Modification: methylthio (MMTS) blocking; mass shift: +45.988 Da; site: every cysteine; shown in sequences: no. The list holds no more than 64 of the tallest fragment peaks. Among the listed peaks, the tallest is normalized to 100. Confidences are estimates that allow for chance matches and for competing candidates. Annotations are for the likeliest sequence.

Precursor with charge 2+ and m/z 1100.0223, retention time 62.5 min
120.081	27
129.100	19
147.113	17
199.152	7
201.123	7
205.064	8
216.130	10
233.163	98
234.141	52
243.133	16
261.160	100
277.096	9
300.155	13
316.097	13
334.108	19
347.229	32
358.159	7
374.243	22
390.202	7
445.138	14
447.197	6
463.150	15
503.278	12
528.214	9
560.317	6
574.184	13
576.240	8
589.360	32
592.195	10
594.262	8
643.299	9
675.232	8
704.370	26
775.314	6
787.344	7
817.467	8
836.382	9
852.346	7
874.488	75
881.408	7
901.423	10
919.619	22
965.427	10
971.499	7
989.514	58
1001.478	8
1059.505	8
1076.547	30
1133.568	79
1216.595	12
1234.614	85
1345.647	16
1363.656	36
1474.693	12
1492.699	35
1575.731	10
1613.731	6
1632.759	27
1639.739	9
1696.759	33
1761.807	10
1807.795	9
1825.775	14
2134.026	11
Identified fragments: {"y1 +K": 147.113, "y3 +IS": 347.229, "y5 +EL": 589.360, "y7 +LD": 817.467, "y8 +G": 874.488, "y9 +N[Deamidated]": 989.514, "y10 +S": 1076.547, "y11 +G": 1133.568, "y12 +T": 1234.614, "y13 +E": 1363.656, "y14 +E": 1492.699, "y15 +M[Oxidation]": 1639.739, "y16 +G": 1696.759, "b2 +FI": 261.160, "b3 +I": 374.243, "b7": 836.382, "b8 +E": 965.427, "y9-H2O": 971.499, "y12-H2O": 1216.595, "y13-H2O": 1345.647, "y14-H2O": 1474.693, "y15-CH4SO": 1575.731, "y16-CH4SO": 1632.759, "y17-CH4SO": 1761.807, "y17-H2O": 1807.795, "b10-CH4SO": 1059.505, "a2": 233.163, "IS internal": 201.123, "GM[Oxidation] internal": 205.064, "IE internal": 243.133, "IEG internal": 300.155, "EGM[Oxidation]-H2O internal": 316.097, "EGM[Oxidation] internal": 334.108, "LDE internal": 358.159, "EGM[Oxidation]E internal": 463.150, "Imm-F": 120.081}
Peptide: FIIEGM[Oxidation]EETGSN[Deamidated]GLDELISK
Assignment confidence: 99%
Calculated monoisotopic mass: 2198.0300 Da
Error: +0.0 ppm
Share of listed intensity explained: 75%
Bonds covered: 15 of 19
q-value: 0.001
Precursor neutral mass: 2198.030 Da
Order not shown by the fragments: F1-I2, L14-D15, E16-L17, I18-S19

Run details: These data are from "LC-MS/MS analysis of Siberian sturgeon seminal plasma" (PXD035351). The sample is from Acipenser baerii. Conditions of this sample: material: seminal plasma; treatment: LH-RH injection. Proteins were digested with trypsin. The spectra were recorded on Orbitrap Exploris 480.